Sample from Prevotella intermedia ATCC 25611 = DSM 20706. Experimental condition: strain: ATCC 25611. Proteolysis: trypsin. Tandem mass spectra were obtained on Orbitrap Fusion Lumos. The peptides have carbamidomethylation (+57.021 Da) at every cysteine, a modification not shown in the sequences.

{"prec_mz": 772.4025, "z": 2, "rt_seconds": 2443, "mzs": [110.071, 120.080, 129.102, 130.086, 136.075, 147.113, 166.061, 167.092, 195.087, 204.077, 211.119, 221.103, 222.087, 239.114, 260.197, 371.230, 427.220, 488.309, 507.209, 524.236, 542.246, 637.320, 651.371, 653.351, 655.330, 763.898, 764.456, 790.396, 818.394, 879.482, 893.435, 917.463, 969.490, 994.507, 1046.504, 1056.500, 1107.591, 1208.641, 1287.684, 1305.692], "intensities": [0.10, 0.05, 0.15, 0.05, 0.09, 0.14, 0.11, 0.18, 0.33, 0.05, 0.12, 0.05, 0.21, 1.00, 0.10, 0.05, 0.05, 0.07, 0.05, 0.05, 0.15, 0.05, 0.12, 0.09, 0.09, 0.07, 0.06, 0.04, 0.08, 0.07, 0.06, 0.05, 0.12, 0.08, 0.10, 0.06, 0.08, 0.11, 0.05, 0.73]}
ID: THPTIDDIYVELK
Probability: 0.99
Modifications: none; Elemental formula: C70H110N16O23; Theoretical neutral mass: 1542.7930 Da; Mass error: -1.6 ppm; Intensity explained: 72%; Bond coverage: 10 of 12; Order not fixed by the main ion series: T1-H2, V10-E11
Ions assigned: 110.071 (H immonium), 129.102 (y(1)-H2O), 130.086 (y(1)-NH3), 136.075 (Y immonium), 147.113 (y(1)), 211.119 (a(2)), 221.103 (b(2)-H2O), 239.114 (b(2)), 260.197 (y(2)), 371.230 (y(3)-H2O), 427.220 (PTID internal), 488.309 (y(4)), 507.209 (DDIY internal), 542.246 (PTIDD internal), 651.371 (y(5)), 653.351 (y(11)^2), 655.330 (PTIDDI internal), 764.456 (y(6)), 879.482 (y(7)), 893.435 (b(8)), 994.507 (y(8)), 1056.500 (b(9)), 1107.591 (y(9)), 1208.641 (y(10)), 1287.684 (y(11)-H2O), 1305.692 (y(11))